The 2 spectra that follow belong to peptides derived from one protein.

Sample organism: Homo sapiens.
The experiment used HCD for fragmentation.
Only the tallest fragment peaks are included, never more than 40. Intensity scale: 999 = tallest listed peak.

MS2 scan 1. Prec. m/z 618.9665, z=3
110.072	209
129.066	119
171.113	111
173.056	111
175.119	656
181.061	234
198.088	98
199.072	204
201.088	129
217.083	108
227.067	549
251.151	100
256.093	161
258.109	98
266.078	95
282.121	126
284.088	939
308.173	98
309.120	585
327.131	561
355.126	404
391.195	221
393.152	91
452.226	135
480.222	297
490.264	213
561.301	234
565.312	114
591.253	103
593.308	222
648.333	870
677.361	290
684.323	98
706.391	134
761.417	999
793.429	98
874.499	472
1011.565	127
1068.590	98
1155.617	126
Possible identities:
1. EDGAEPTSGHLLSAVTN(deam)R | firm
Peaks accounted for:
| m/z | ion |
|---|---|
| 175.119 | y1 +R |
| 391.195 | y3 +TN(deam) |
| 490.264 | y4 +V |
| 561.301 | y5 +A |
| 648.333 | y6 +S |
| 761.417 | y7 +L |
| 874.499 | y8 +L |
| 1011.565 | y9 +H |
| 1068.590 | y10 +G |
| 1155.617 | y11 +S |
| 677.361 | y13^2 +PT |
| 227.067 | b2-18 |
| 284.088 | b3-18 |
| 355.126 | b4-18 |
| 217.083 | a2 |
| 129.066 | int(GA) |
| 171.113 | int(AV) |
| 173.056 | int(DG) |
| 201.088 | int(AE) |
| 251.151 | int(HL) |
| 258.109 | int(GAE) |
| 282.121 | int(SGH) |
| 308.173 | int(GHL) |
| 480.222 | int(PTSGH) |
| 593.308 | int(PTSGHL) |
| 110.072 | imm. H |

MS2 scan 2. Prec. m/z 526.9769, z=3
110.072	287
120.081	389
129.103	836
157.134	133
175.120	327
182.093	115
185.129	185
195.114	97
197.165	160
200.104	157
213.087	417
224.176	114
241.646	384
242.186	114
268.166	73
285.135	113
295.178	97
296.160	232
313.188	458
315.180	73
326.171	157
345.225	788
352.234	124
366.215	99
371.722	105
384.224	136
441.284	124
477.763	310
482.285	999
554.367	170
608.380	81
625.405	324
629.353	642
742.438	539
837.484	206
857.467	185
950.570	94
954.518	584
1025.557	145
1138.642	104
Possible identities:
1. KLQALAPDLFHGLR | firm
Peaks accounted for:
| m/z | ion |
|---|---|
| 175.120 | y1 +R |
| 345.225 | y3 +GL |
| 482.285 | y4 +H |
| 241.646 | y4^2 |
| 629.353 | y5 +F |
| 315.180 | y5^2 |
| 742.438 | y6 +L |
| 371.722 | y6^2 |
| 857.467 | y7 +D |
| 954.518 | y8 +P |
| 477.763 | y8^2 |
| 1025.557 | y9 +A |
| 1138.642 | y10 +L |
| 242.186 | b2 +KL |
| 441.284 | b4 +QA |
| 554.367 | b5 +L |
| 625.405 | b6 +A |
| 837.484 | b8 +PD |
| 950.570 | b9 +L |
| 224.176 | b2-18 |
| 352.234 | b3-18 |
| 608.380 | b6-17 |
| 157.134 | int(AL-28) |
| 185.129 | int(AL) |
| 200.104 | int(QA) |
| 213.087 | int(PD) |
| 285.135 | int(FH) |
| 313.188 | int(LQA) |
| 326.171 | int(PDL) |
| 384.224 | int(QALA) |
| 110.072 | imm. H |
| 120.081 | imm. F |

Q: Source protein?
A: Leucine-rich repeat transmembrane neuronal protein 1 (LRRTM1, Q86UE6).

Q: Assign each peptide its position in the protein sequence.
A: KLQALAPDLFHGLR (148-161), EDGAEPTSGHLLSAVTNR (364-381).

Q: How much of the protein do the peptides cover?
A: Of the 522 residues in the protein, the peptides cover 32, or 6%.